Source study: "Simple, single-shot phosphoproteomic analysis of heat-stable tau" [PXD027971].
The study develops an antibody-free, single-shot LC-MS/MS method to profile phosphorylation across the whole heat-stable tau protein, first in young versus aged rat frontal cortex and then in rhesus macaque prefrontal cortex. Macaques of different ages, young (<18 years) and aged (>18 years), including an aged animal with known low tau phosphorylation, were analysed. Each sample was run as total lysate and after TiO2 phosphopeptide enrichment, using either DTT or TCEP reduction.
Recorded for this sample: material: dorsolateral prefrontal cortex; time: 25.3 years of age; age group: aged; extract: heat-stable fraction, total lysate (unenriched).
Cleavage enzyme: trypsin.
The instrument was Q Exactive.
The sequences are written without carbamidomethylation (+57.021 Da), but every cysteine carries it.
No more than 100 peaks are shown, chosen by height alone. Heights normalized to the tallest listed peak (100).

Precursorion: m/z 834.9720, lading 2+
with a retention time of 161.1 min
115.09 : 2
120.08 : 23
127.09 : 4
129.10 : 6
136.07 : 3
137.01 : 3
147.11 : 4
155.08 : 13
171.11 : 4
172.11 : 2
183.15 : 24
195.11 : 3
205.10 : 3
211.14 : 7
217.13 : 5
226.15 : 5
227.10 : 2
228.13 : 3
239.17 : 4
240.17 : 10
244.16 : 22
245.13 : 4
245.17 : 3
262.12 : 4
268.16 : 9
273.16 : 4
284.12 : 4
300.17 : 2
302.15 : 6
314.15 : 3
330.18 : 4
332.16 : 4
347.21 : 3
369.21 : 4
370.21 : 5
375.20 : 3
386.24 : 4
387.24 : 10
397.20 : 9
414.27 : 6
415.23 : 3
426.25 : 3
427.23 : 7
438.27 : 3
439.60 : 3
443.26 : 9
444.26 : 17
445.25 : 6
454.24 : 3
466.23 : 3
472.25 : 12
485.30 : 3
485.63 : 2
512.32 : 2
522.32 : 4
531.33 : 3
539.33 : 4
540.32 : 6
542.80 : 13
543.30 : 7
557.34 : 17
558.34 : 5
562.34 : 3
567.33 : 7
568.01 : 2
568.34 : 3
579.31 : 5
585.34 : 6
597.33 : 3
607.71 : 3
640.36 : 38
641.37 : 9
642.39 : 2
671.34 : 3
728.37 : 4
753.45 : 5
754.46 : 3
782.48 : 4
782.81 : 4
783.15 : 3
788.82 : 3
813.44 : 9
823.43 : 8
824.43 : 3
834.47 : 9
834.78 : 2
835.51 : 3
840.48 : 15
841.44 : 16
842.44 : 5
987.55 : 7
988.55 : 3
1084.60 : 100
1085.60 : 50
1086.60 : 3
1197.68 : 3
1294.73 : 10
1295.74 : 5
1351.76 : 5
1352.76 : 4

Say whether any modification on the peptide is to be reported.
None to report.

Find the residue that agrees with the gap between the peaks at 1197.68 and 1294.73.
The interval measures 97.05 and matches proline (P), residue mass 97.05.

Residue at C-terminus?
Residue: lysine (K).

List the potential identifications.
* IGFGPIPFSLPEGLPK	firm

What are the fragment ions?
  120.08 imm F
  127.09 internal-GP-CO
  129.10 y1-H2O
  147.11 y1
  155.08 internal-GP
  171.11 b2
  183.15 internal-PI-CO
  205.10 internal-GF
  211.14 internal-PI
  217.13 internal-PF-CO
  226.15 y2-H2O
  227.10 internal-PE
  244.16 y2
  245.13 internal-PF
  245.17 y2 isotope
  262.12 internal-GFG
  268.16 internal-GPI
  284.12 internal-PEG
  300.17 b3-H2O
  302.15 internal-FGP
  314.15 internal-PFS-H2O
  332.16 internal-PFS
  347.21 a4
  375.20 b4
  397.20 internal-LPEG
  414.27 y4
  415.23 internal-FGPI
  444.26 a5
  454.24 b5-H2O
  472.25 b5
  542.80 y10²⁺
  543.30 y10²⁺ isotope
  557.34 a6
  558.34 a6 isotope
  567.33 b6-H2O
  585.34 b6
  640.36 y6
  641.37 y6 isotope
  671.34 internal-PFSLPE
  753.45 y7
  840.48 y8
  987.55 y9
  988.55 y9 isotope
  1084.60 y10
  1085.60 y10 isotope
  1086.60 y10 2nd isotope
  1197.68 y11
  1294.73 y12
  1295.74 y12 isotope
  1351.76 y13
  1352.76 y13 isotope

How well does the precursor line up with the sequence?
Against the calculated m/z of 834.9716, the error is +0.5 ppm.

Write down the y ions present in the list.
y1, y2, y4, y6, y7, y8, y9, y10, y11, y12 and y13.